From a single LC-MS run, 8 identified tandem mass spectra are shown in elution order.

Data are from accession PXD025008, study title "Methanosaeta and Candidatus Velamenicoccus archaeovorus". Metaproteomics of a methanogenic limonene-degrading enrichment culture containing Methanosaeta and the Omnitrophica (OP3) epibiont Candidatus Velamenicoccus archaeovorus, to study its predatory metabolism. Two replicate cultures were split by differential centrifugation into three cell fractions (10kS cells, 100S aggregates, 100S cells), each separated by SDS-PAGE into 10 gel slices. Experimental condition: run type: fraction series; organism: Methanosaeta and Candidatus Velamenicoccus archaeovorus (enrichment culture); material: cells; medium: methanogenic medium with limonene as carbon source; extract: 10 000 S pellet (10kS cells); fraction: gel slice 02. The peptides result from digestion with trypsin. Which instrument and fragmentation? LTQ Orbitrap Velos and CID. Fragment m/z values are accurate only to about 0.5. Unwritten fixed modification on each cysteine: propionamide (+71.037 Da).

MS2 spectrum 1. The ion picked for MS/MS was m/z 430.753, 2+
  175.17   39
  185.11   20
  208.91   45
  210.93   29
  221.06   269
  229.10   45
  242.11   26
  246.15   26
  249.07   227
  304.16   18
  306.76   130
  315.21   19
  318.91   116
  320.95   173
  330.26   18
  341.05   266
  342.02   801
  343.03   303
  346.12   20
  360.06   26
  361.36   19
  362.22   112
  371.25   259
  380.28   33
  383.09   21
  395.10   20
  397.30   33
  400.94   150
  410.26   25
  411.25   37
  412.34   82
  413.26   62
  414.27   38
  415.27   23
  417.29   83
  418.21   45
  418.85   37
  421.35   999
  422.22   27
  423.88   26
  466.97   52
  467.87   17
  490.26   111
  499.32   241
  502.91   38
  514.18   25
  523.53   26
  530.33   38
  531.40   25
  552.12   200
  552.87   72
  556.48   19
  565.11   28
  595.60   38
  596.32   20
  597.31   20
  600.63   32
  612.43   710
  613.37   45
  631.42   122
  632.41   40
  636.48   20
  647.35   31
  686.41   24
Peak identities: y1+ (175.17) | a2+ (221.06) | b2+ (249.07) | y5++ (306.76) | b3+ (362.22) | y3+ (371.25) | p-H2O++ (421.35) | b4+ (490.26) | y4+ (499.32) | y5+ (612.43) | y5+ isotope (613.37) | b6+ (686.41)
Proposed sequence: TFLQPVR (confidence 95%)
Elemental formula: C40H65N11O10; Intensity explained: 47%; Precursor neutral mass: 859.491 Da

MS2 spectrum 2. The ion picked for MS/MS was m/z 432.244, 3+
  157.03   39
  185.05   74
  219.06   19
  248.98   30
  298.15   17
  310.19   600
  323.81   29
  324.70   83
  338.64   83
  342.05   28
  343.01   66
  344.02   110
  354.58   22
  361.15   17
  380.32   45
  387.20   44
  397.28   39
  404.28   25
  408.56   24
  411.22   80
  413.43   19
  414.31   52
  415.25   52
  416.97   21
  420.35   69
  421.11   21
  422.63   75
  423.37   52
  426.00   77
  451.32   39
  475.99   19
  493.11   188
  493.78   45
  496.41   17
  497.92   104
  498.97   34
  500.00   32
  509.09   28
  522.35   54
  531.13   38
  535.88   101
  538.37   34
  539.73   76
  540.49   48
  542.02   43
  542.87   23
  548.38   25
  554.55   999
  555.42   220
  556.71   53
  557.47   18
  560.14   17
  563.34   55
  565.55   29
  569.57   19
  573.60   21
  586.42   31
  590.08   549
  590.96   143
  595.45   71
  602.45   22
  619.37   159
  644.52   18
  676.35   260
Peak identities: y5++ (310.19) | b6++ (338.64) | y3+ (451.32) | y4+ (522.35) | b5+ (563.34) | y5+ (619.37) | b6+ (676.35)
Proposed sequence: YKGVDIPAYIR (confidence 85%)
Elemental formula: C61H95N15O16; Intensity explained: 23%; Precursor neutral mass: 1293.710 Da

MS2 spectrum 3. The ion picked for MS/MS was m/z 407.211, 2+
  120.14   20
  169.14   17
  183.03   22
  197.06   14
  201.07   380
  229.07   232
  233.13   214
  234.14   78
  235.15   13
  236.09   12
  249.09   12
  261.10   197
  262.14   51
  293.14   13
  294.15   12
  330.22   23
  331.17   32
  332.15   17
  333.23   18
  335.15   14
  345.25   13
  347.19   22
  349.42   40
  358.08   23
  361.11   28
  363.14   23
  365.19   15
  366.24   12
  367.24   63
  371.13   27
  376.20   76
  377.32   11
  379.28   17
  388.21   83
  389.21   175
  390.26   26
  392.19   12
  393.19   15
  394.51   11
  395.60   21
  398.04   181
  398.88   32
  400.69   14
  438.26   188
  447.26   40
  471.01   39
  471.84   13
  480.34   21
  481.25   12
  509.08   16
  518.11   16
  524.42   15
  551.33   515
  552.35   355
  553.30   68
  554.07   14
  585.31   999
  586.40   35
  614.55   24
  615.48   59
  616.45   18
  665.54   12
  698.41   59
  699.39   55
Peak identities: immonium F (120.14) | a2+ (201.07) | b2+ (229.07) | y3+ (367.24) | b3+ (376.20) | b3+ isotope (377.32) | p-H2O++ (398.04) | y4+ (438.26) | b4+ (447.26) | y5+ (585.31) | y5+ isotope (586.40) | y6+ (698.41)
Proposed sequence: DLFAGYK (confidence 90%)
Elemental formula: C39H56N8O11; Intensity explained: 47%; Precursor neutral mass: 812.407 Da

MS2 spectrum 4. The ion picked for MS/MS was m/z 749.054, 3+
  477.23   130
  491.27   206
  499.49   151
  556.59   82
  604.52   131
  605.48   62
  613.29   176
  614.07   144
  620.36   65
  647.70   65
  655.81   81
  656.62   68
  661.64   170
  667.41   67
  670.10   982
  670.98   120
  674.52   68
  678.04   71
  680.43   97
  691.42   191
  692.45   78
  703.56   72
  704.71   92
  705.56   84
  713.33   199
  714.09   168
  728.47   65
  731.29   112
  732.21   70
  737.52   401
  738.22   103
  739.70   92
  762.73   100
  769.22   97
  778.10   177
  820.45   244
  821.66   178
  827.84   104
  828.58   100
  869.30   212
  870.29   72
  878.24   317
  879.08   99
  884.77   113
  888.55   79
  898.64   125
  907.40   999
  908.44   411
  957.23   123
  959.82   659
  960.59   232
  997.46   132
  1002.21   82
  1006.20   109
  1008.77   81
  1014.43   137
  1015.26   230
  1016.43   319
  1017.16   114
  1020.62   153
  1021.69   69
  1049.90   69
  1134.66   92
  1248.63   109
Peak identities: y5+ (491.27) | b9++ (499.49) | b10++ (556.59) | y6+ or b11-H2O++ (604.52) | b11++ (613.29) | b12++ (670.10) | b6+ (680.43) | y7+ (691.42) | y7+ isotope (692.45) | b13++ (713.33) | b14++ (778.10) | y8+ (820.45) | b16++ (878.24) | b8+ (898.64) | y9+ (907.40) | y9+ isotope (908.44) | b18++ (957.23) | b9+ (997.46) | y19++ (1008.77) | b19++ (1014.43) | y10+ (1020.62) | y10+ isotope (1021.69) | y11+ (1134.66) | y12+ (1248.63)
Proposed sequence: TKHDVVAFVNNLSESLGTDAK (confidence 99%)
Elemental formula: C97H157N27O34; Intensity explained: 51%; Precursor neutral mass: 2244.140 Da

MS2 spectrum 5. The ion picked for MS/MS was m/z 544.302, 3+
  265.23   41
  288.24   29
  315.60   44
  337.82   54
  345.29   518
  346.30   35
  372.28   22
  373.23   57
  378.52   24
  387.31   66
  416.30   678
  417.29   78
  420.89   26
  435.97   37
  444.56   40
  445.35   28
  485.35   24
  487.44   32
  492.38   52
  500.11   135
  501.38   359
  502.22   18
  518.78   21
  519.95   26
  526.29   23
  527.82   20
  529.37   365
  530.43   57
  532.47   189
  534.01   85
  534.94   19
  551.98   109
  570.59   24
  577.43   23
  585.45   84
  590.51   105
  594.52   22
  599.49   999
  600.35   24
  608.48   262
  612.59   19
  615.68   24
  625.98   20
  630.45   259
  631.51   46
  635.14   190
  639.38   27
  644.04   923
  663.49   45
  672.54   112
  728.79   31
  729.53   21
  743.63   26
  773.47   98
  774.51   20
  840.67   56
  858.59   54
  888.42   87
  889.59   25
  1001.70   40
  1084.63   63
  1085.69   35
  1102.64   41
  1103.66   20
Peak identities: y5++ (265.23) | y2+ (288.24) | b6++ (337.82) | y3+ (345.29) | y7++ (372.28) | b7++ (387.31) | y4+ (416.30) | y4+ isotope (417.29) | y14-H2O+++ (500.11) | b9++ (501.38) | y10++ (527.82) | y5+ (529.37) | y5+ isotope (530.43) | b10++ (551.98) | b5+ (577.43) | b11-H2O++ (599.49) | b11++ (608.48) | y6+ (630.45) | y6+ isotope (631.51) | b12-H2O++ (635.14) | b12++ (644.04) | b13++ (672.54) | y7+ (743.63) | b7+ (773.47) | b7+ isotope (774.51) | y8+ (858.59) | b8+ (888.42) | b8+ isotope (889.59) | b9+ (1001.70) | b10-H2O+ (1084.63) | b10-H2O+ isotope (1085.69) | b10+ (1102.64) | b10+ isotope (1103.66)
Proposed sequence: DGTRFPVDLTIAGIR (confidence 99%)
Elemental formula: C72H119N21O22; Intensity explained: 82%; Precursor neutral mass: 1629.884 Da

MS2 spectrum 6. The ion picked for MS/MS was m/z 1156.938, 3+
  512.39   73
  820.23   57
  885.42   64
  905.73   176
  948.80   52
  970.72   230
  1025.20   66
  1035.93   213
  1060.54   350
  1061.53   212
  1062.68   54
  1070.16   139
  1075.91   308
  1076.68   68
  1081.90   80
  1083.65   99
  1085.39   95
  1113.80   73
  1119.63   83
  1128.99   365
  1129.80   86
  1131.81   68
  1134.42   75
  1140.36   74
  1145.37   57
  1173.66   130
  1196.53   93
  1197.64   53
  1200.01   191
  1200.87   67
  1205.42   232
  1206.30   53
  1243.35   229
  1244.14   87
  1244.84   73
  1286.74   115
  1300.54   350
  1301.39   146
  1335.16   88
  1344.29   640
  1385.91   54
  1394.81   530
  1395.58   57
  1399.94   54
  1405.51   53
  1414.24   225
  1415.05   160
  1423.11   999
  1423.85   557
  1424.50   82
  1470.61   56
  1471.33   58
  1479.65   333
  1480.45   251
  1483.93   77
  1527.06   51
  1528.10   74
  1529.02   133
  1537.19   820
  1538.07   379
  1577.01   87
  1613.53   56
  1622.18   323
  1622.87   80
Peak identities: b5+ (512.39) | y17++ (820.23) | y19++ (905.73) | y21++ (1035.93) | y12+ (1060.54) | y12+ isotope (1061.53) | y34+++ (1081.90) | y22++ (1085.39) | y35+++ or y23-H2O++ (1119.63) | y23++ (1128.99) | y13+ (1173.66) | y25++ (1200.01) | b24++ (1205.42) | y26++ (1243.35) | b25-H2O++ (1244.84) | y14+ (1286.74) | b14+ or y27++ (1300.54) | y28-NH3++ or y28-H2O++ (1335.16) | b15+ (1399.94) | y30++ (1423.11) | y31++ (1479.65) | b31++ (1527.06) | y32++ (1537.19) | y34++ (1622.18)
Proposed sequence: IIGIDLGTSNSAASVMEGNRPVIIPSAEGTTVGGGK (confidence 90%)
Elemental formula: C147H250N42O52S; Intensity explained: 50%; Precursor neutral mass: 3467.792 Da

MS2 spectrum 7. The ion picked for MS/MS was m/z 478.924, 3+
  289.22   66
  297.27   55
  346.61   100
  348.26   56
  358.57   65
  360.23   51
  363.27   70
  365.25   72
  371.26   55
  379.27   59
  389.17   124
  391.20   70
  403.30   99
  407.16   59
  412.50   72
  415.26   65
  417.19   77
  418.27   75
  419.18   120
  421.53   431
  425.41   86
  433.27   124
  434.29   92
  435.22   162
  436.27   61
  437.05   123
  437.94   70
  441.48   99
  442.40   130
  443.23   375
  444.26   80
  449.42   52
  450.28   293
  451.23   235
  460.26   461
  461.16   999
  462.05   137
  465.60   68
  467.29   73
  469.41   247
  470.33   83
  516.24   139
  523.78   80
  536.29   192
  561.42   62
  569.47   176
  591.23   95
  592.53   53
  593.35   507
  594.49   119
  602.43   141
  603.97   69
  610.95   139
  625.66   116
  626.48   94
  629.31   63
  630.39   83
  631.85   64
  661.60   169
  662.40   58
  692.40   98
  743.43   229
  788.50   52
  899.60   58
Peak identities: y3-H2O+ (371.26) | y3+ (389.17) | y7++ (403.30) | b9++ (421.53) | b10-H2O++ (441.48) | b10++ (450.28) | b11++ (523.78) | y4+ (536.29) | y5+ (593.35) | y5+ isotope (594.49) | b7+ (630.39) | y12++ (631.85) | y6+ (692.40) | b8+ (743.43) | b10+ (899.60)
Proposed sequence: ATGDITAIVGFVDR (confidence 90%)
Elemental formula: C63H103N17O21; Intensity explained: 29%; Precursor neutral mass: 1433.750 Da

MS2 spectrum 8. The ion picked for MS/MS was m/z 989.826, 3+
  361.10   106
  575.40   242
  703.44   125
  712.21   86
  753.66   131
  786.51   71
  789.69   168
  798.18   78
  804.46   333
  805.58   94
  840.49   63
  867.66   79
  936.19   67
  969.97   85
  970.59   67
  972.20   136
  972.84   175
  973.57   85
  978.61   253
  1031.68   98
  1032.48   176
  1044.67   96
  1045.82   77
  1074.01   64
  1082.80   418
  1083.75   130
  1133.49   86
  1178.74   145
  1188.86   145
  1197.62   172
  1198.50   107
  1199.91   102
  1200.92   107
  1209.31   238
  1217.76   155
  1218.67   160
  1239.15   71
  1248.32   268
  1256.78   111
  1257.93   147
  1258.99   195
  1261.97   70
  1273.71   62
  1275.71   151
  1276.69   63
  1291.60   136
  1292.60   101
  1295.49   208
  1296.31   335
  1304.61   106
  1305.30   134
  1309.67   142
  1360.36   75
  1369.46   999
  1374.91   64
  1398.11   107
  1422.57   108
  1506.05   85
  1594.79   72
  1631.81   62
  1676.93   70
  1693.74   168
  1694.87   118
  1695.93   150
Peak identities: y3+ (361.10) | y5+ (575.40) | y6+ (703.44) | b14-H2O++ (753.66) | y7-H2O+ (786.51) | b15++ (798.18) | y7+ (804.46) | y7+ isotope (805.58) | a9+ (978.61) | y9+ (1031.68) | b21++ (1082.80) | b22++ (1133.49) | b11+ (1178.74) | y11+ or y23++ (1217.76) | b12-H2O+ (1273.71) | b12+ (1291.60) | b12+ isotope (1292.60) | b25-H2O++ (1295.49) | b25++ (1304.61) | b13+ (1422.57) | b15+ (1594.79) | y16+ (1676.93) | b16+ (1693.74) | b16+ isotope (1694.87)
Proposed sequence: YGLTVEDVETALMTAVGGENITQTIEGR (confidence 90%)
Elemental formula: C126H207N33O47S; Intensity explained: 37%; Precursor neutral mass: 2966.456 Da